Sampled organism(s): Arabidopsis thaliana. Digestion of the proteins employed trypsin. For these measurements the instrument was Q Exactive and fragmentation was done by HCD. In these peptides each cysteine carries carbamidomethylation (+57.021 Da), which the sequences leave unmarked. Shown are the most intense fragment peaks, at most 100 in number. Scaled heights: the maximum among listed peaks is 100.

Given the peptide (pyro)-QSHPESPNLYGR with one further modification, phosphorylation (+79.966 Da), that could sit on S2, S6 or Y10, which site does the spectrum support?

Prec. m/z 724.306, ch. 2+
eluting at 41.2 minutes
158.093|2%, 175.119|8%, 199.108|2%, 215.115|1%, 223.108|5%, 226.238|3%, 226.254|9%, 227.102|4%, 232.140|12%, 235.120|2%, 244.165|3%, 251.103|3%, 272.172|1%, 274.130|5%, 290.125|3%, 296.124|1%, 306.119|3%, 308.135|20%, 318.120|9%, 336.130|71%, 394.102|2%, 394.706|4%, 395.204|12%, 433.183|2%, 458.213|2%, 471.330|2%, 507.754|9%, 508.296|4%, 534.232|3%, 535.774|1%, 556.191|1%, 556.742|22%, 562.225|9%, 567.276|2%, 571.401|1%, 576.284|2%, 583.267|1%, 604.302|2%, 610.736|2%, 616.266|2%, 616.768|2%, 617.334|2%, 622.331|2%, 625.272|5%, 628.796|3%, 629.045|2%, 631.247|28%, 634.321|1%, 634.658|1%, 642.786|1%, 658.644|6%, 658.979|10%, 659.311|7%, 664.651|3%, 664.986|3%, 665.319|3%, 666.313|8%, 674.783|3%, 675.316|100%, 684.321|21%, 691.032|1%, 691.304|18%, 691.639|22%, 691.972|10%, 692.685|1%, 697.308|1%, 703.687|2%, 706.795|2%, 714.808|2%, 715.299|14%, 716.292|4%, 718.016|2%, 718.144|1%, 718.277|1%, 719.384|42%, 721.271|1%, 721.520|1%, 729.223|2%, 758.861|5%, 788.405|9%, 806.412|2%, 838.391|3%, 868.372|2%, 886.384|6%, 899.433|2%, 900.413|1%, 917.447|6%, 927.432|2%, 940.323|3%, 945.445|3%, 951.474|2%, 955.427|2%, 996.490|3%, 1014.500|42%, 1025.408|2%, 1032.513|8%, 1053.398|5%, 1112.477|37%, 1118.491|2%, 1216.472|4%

Fits S6, not S2: b3 at 336.130, y9^2+ at 556.742 and y9 at 1112.477. Fits S6, not Y10: y3 at 395.204, y6 at 719.384 and b9 at 1053.398. Site = S6; peptide = (pyro)-QSHPES(ph)PNLYGR.

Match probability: 99%
Interpreted peaks: y1-17 = 158.093, y1 = 175.119, int(PE-28) = 199.108, y2-17 = 215.115, int(PE) = 227.102, y2 = 232.140, int(HP) = 235.120, a3 = 308.135, b3-18 = 318.120, b3 = 336.130, int(PES(ph)) = 394.102, y7-98^2+ = 394.706, y3 = 395.204, b4 = 433.183, y9-98^2+ = 507.754, a5 = 534.232, y9^2+ = 556.742, b5 = 562.225, y10-98^2+ = 576.284, y10-18^2+ = 616.266, y10-18^2+ 13C = 616.768, y5 = 622.331, y10^2+ = 625.272, b6-98 = 631.247, prec-98^2+ = 675.316, prec-18^2+ = 715.299, int(PES(ph)PNL) = 718.277, y6 = 719.384, b6 = 729.223, y7-98 = 788.405, y7-18 = 868.372, y7 = 886.384, y8-98 = 917.447, b8 = 940.323, b9-98 = 955.427, y9-98 = 1014.500, a9 = 1025.408, b9 = 1053.398, y9 = 1112.477, b10-98 = 1118.491, b10 = 1216.472